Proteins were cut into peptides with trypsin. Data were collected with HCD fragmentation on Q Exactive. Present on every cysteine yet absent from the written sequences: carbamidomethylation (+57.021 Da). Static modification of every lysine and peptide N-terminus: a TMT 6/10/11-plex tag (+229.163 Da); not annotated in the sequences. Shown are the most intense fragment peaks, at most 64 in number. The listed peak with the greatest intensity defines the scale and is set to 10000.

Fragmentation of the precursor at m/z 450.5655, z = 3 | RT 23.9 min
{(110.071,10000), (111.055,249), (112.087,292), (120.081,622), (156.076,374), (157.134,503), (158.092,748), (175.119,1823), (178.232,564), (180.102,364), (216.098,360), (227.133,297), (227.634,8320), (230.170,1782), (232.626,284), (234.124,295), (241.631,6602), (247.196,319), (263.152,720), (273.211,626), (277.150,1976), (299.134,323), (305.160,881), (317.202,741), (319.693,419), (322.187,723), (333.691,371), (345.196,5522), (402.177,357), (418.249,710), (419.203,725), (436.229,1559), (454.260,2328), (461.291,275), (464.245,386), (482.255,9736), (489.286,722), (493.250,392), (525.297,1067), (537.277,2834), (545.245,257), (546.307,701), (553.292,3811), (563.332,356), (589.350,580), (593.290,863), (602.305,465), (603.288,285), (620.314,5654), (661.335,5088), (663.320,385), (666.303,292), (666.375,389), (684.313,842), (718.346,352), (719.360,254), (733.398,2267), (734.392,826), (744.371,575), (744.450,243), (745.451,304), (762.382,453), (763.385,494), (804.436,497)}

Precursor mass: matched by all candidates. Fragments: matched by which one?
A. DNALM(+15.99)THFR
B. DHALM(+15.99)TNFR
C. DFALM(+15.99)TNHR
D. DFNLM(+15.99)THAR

B. Matches among the b and y ions: 3 for A, 12 for B, 2 for C and 3 for D.

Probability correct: 99%
Matched peaks: 110.071 [imm(H)] | 112.087 [imm(R-NH3)] | 120.081 [imm(F)] | 158.092 [y1-NH3] | 175.119 [y1] | 216.098 [internal-TN] | 230.170 [tag ion] | 232.626 [b2-H2O²⁺] | 241.631 [b2²⁺] | 277.150 [b3²⁺] | 305.160 [y2-NH3] | 317.202 [a1] | 322.187 [y2] | 333.691 [b4²⁺] | 345.196 [b1] | 419.203 [y3-NH3] | 436.229 [y3] | 454.260 [a2] | 464.245 [b2-H2O] | 482.255 [b2] | 525.297 [a3] | 537.277 [y4] | 553.292 [b3] | 620.314 [y5-CH4SO] | 666.303 [y5-H2O] | 666.375 [b4] | 684.313 [y5] | 733.398 [y6-CH4SO] | 804.436 [y7-CH4SO]